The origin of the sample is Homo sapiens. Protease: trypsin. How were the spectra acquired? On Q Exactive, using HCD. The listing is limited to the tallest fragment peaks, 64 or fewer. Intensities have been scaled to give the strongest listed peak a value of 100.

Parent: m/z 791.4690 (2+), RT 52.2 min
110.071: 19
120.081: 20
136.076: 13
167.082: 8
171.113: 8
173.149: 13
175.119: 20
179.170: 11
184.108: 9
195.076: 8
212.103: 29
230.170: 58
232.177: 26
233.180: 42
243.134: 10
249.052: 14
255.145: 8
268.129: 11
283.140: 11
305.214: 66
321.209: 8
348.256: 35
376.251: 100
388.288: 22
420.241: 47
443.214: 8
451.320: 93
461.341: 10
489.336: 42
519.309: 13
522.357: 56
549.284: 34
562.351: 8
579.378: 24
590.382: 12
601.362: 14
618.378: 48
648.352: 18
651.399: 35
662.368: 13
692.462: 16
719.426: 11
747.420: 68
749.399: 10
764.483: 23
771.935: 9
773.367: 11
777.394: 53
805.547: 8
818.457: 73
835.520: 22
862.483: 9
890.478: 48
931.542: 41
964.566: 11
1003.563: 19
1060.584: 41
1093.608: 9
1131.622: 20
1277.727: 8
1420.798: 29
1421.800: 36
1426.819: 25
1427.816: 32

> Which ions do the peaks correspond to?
[(451.32, "y1"), (522.36, "y2"), (651.40, "y3"), (764.48, "y4"), (835.52, "y5"), (964.57, "y6"), (1093.61, "y7"), (376.25, "b1"), (489.34, "b2"), (618.38, "b3"), (747.42, "b4"), (818.46, "b5"), (931.54, "b6"), (1060.58, "b7"), (1131.62, "b8"), (348.26, "a1"), (461.34, "a2"), (590.38, "a3"), (719.43, "a4"), (243.13, "int. LE"), (443.21, "int. LEEA"), (305.21, "tag ion")]

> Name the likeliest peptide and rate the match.
(+304.21)-ALEEALEAK(+304.21)
P(correct): 0.99

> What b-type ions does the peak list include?
b1, b2, b3, b4, b5, b6, b7 and b8.